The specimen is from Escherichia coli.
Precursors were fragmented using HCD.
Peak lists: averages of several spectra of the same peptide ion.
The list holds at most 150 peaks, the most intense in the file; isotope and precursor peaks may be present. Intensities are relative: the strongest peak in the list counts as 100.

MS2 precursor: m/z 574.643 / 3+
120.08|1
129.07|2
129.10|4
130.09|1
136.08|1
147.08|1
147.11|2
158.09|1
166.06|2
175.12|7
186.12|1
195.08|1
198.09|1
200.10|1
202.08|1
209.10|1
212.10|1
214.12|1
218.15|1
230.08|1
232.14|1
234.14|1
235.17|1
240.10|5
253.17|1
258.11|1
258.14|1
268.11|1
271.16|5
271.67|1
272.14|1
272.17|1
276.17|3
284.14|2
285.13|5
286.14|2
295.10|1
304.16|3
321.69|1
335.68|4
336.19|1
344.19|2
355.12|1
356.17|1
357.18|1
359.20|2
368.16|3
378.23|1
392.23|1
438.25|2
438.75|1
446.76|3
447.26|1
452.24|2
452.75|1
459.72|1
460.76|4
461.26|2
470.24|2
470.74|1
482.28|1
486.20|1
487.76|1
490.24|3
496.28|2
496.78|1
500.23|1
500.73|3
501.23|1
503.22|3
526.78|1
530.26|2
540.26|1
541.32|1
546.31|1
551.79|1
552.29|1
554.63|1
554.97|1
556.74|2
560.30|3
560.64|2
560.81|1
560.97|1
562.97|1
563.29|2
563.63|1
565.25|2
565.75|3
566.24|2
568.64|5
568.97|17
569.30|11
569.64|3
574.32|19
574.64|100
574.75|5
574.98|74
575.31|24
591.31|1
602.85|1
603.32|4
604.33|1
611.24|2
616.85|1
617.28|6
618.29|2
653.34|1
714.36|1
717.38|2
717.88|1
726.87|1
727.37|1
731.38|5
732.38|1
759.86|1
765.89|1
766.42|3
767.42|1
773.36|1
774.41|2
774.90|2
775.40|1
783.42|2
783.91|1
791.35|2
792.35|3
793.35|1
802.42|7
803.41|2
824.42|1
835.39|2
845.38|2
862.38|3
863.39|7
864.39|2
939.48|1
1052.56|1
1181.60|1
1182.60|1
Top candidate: IRRDELHAQLSNNR
Conf.: 99%
Calculated monoisotopic mass: 1720.9081 Da
Bond coverage: 10 of 13
From protein: Chromosome partition protein MukB (mukB, P22523)
Organism: Escherichia coli
Residues whose order the peaks leave open: I1-R2, R3-D4, S11-N12
Ions assigned: 574.64 -> precursor(3+), 574.98 -> precursor(3+)+i, 575.31 -> precursor(3+)+2i, 568.97 -> precursor-NH3(3+), 569.30 -> precursor-NH3(3+)+i, 175.12 -> y1, 802.42 -> y7, 731.38 -> y6, 271.16 -> b4(2+), 568.64 -> precursor-H2O(3+), 460.76 -> b7(2+), 603.32 -> y5, 335.68 -> b5(2+), 560.30 -> b9(2+), 569.64 -> precursor-NH3(3+)+2i, 490.24 -> y4, 766.42 -> b6-NH3, 496.28 -> b8(2+), 452.24 -> b7-NH3(2+), 803.41 -> y7+i, 470.24 -> y8(2+), 774.90 -> b13(2+)+i, 774.41 -> b13(2+), 461.26 -> b7(2+)+i, 717.38 -> b12(2+), 551.79 -> b9-NH3(2+), 653.34 -> b5-NH3, 560.81 -> b9(2+)+i, 1181.60 -> y10, 732.38 -> y6+i, 158.09 -> y1-NH3, 939.48 -> y8, 487.76 -> b8-NH3(2+), 1052.56 -> y9, 209.10 -> int HA, 452.75 -> b7-NH3(2+)+i, 616.85 -> b10(2+), 714.36 -> y6-NH3, 392.23 -> b6(2+), 496.78 -> b8(2+)+i, 726.87 -> y12(2+), 271.67 -> b4(2+)+i, 604.33 -> y5+i, 717.88 -> b12(2+)+i, 775.40 -> b13(2+)+2i, 526.78 -> y9(2+), 272.14 -> y2-NH3, 336.19 -> b5(2+)+i, 552.29 -> b9-NH3(2+)+i, 541.32 -> b4, 767.42 -> b6-NH3+i, 470.74 -> y8(2+)+i, 591.31 -> y10(2+), 253.17 -> b2-NH3, 1182.60 -> y10+i, 727.37 -> y12(2+)+i, 765.89 -> b13-NH3(2+), 202.08 -> int SN, 200.10 -> int AQ